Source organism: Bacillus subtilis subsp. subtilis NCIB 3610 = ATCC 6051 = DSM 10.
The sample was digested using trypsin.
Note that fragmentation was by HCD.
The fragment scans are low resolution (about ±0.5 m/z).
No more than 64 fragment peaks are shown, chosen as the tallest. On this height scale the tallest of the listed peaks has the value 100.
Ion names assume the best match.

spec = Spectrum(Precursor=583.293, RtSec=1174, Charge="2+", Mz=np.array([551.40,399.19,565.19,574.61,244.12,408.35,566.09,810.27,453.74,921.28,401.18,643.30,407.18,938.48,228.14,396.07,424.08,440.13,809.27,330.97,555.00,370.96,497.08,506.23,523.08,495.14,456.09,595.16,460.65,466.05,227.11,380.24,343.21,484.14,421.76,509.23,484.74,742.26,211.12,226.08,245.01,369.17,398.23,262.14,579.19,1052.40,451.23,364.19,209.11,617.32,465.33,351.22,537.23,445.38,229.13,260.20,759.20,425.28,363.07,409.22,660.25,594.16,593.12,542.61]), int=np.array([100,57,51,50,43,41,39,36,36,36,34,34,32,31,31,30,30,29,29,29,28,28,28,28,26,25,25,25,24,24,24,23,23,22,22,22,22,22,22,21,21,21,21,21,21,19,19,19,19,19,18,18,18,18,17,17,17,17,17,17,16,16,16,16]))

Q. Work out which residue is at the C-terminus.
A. Lysine (K).

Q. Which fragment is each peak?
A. {"260.20": "y2+", "407.18": "y3+", "506.23": "y4+", "643.30": "y5+", "424.08": "b4+", "523.08": "b5+", "660.25": "b6+", "759.20": "b7+", "453.74": "b8++", "396.07": "a4+", "495.14": "a5+", "742.26": "b7-NH3+ or y6+", "574.61": "p-H2O++"}

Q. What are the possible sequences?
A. GDNHVHVM(ox)IK 0.99

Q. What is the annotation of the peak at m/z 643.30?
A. m/z 643.30 is y5+: the last 5 residues (HVMIK), charge 1+.

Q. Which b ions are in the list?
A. b4, b5, b6, b7 and b8.